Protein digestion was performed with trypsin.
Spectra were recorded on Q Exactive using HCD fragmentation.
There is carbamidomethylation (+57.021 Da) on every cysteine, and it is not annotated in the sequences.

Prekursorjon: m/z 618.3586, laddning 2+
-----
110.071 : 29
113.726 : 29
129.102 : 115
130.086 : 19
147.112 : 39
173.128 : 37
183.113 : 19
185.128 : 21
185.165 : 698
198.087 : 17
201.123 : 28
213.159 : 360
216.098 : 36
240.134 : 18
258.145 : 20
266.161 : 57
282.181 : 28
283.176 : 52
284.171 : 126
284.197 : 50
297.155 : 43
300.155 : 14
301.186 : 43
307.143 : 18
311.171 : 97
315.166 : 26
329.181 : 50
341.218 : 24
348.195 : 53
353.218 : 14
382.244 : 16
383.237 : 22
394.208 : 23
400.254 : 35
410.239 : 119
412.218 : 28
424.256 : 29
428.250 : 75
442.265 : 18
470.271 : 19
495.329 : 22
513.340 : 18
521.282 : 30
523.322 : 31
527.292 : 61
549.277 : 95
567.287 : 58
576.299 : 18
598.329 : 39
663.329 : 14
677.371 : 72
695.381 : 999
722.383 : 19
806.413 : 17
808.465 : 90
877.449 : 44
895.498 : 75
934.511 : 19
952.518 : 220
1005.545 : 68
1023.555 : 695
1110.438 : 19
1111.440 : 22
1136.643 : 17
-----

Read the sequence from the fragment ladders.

Charge 2+ and m/z 618.3586 put the neutral mass of the precursor at 1234.703 Da.

y ladder, read from the C-terminal end, beginning with water plus a proton (19.018):
y1 147.112: +128.094 = K
y2 284.171: +137.059 = H
y3 383.237: +99.066 = V
y4 470.271: +87.034 = S
y5 527.292: +57.021 = G
y6 598.329: +71.037 = A
y7 695.381: +97.052 = P
y8 808.465: +113.084 = L/I
y9 895.498: +87.033 = S
y10 952.518: +57.020 = G
y11 1023.555: +71.037 = A
y12 1136.643: +113.088 = L/I
Delta (MH+ - last y): 99.07 = V

From a start of one proton (1.007), the b ions read from the N-terminal end:
b2 213.159: +212.152 = a gap (could be L/I + V, in either order)
b3 284.197: +71.038 = A
b4 341.218: +57.021 = G
b5 428.250: +87.032 = S

The spectrum is assigned to VIAGSIPAGSVHK, calculated mass 1234.703 Da. Telling L from I takes more than these masses.

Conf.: very strong, 99%
Explained peaks: 110.071 is Imm-H; 129.102 is y1-H2O; 130.086 is y1-NH3; 147.112 is y1; 173.128 is int SI-CO; 183.113 is int SI-H2O; 185.128 is int IA; 185.165 is a2; 198.087 is int AGS-H2O; 201.123 is int SI; 213.159 is b2; 216.098 is int AGS; 240.134 is int GSI-H2O; 258.145 is int GSI; 266.161 is y2-H2O; 282.181 is int IPA; 284.171 is y2; 284.197 is b3; 315.166 is int AGSV; 329.181 is int IAGS; 341.218 is b4; 348.195 is y7++; 383.237 is y3; 400.254 is a5; 410.239 is b5-H2O; 412.218 is int PAGSV; 428.250 is b5; 470.271 is y4; 523.322 is b6-H2O; 527.292 is y5; 549.277 is int PAGSVH; 598.329 is y6; 677.371 is y7-H2O; 695.381 is y7; 808.465 is y8; 895.498 is y9; 934.511 is y10-H2O; 952.518 is y10; 1005.545 is y11-H2O; 1023.555 is y11; 1136.643 is y12